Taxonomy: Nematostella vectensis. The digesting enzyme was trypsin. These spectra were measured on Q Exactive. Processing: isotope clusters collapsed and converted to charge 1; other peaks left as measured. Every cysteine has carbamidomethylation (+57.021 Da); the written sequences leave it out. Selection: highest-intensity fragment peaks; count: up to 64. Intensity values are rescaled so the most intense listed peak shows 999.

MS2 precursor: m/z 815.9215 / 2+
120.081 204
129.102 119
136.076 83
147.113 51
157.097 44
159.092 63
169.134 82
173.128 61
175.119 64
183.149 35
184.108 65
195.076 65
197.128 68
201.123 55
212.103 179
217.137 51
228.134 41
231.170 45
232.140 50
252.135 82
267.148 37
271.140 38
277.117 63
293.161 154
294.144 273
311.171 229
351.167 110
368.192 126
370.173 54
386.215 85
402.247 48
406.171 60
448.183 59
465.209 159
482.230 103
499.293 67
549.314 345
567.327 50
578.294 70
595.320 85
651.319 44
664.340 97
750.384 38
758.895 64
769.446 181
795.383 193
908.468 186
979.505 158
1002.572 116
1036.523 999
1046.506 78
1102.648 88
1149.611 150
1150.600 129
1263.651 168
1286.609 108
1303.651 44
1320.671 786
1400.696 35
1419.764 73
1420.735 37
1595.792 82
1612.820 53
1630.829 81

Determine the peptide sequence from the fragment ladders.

The precursor m/z of 815.9215 at charge 2+ translates to a neutral mass of 1629.828 Da.

y series | from C-terminus | start H2O + H+ (19.018):
y1 175.119: +156.101 = R
y2 232.140: +57.021 = G
y4 402.247: +170.107 = a gap that may be A + V, or G + L/I (this step gives no order)
y5 549.314: +147.067 = F
y6 664.340: +115.026 = D
y7 795.383: +131.043 = M
y8 908.468: +113.085 = L/I
y9 979.505: +71.037 = A
y10 1036.523: +57.018 = G
y11 1149.611: +113.088 = L/I
y12 1263.651: +114.040 = N
y13 1320.671: +57.020 = G
The gap from the last y ion to the whole peptide (MH+) is 310.16, which corresponds to a gap that this step does not resolve

Starting from a proton (1.007), the b series reads from the N-terminus:
b2 212.103: +211.096 = a gap that may be N + P (this step gives no order)
b3 311.171: +99.068 = V
b4 368.192: +57.021 = G
b5 482.230: +114.038 = N
b6 595.320: +113.090 = L/I
b? 1286.609: +691.289 = a gap that this step does not resolve
From: last b ion; to: whole peptide (MH+ - H2O); difference: 326.22 = a gap that this step does not resolve

Given the precursor mass, the b ion at 1286.609 and the y ion at 402.247 break bonds that are 57.01 apart: G
Given the precursor mass, the b ion at 1286.609 and the y ion at 232.140 break bonds that are 113.09 apart: L/I

From these steps alone: {211.096}VGNLGALMDFGLGR. Leu and Ile weigh the same, so both are written L.

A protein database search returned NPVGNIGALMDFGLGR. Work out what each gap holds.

Gap 211.096 -> NP (211.096)
Its calculated mass is 1629.830 Da, and the precursor gives 1629.828.

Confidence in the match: 99%
Annotation: 120.081 -> immonium F; 129.102 -> int VG-CO; 157.097 -> int VG; 169.134 -> int PV-CO; 175.119 -> y(1); 184.108 -> a(2); 195.076 -> b(2)-NH3; 197.128 -> int PV; 212.103 -> b(2); 228.134 -> int NI; 232.140 -> y(2); 271.140 -> int VGN; 293.161 -> b(3)-H2O; 294.144 -> b(3)-NH3; 311.171 -> b(3); 351.167 -> b(4)-NH3; 368.192 -> b(4); 402.247 -> y(4); 465.209 -> b(5)-NH3; 482.230 -> b(5); 549.314 -> y(5); 567.327 -> a(6); 578.294 -> b(6)-NH3; 595.320 -> b(6); 664.340 -> y(6); 750.384 -> y(15)-NH3++; 758.895 -> y(15)++; 795.383 -> y(7); 908.468 -> y(8); 979.505 -> y(9); 1036.523 -> y(10); 1149.611 -> y(11); 1263.651 -> y(12); 1286.609 -> b(13); 1303.651 -> y(13)-NH3; 1320.671 -> y(13); 1630.829 -> p